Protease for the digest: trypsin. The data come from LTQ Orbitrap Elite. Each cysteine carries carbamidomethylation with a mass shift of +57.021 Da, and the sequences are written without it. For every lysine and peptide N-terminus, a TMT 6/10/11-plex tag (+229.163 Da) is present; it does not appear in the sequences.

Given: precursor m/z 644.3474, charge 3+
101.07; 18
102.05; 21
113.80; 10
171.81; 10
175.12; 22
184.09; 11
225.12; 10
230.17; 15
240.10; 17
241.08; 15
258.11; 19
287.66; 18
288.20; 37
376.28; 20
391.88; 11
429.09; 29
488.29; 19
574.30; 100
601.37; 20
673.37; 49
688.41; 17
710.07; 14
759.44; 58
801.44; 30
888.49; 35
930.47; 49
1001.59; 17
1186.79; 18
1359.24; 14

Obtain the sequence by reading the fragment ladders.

For precursor m/z 644.3474 and charge 3+: neutral mass 1930.020 Da.

y ions, from the C-terminus, starting at water plus a proton (19.018):
y1 175.12: +156.10 = R
y2 288.20: +113.08 = L/I
y4 488.29: +200.09 = a gap consistent with A + E
y5 601.37: +113.08 = L/I
y6 688.41: +87.04 = S
y7 759.44: +71.03 = A
y8 888.49: +129.05 = E
From the last y ion up to MH+: 1042.54 = a gap (residues unknown)

In the b series, reading runs from the N-terminus and begins at a proton (1.007):
b 574.30: +573.29 = a gap (residues unknown)
b 673.37: +99.07 = V
b 801.44: +128.07 = Q
b 930.47: +129.03 = E

From b 930.47, y 888.49 and the neutral mass: 113.07 = L/I

Putting the steps together: [gap 573.29]VQELEASL[gap 200.09]LR. This is not a full sequence. I and L are not distinguished.

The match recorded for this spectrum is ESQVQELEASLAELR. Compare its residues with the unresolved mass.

573.29 Da is (+229.16)-ESQ, whose residues add up to 573.296.
200.09 Da is AE, whose residues add up to 200.080.
Total: 1930.021 Da calculated, 1930.020 Da from the precursor.

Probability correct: 99%
Assigned peaks:
- b3+, 574.30
- y7+, 759.44
- b4+, 673.37
- b6+, 930.47
- y2+, 288.20
- y8+, 888.49
- b5+, 801.44
- y1+, 175.12
- imm E, 102.05
- y5+, 601.37
- y4+, 488.29
- int QE, 258.11
- imm Q, 101.07
- y6+, 688.41
- int QE-H2O, 240.10
- cleaved tag, 230.17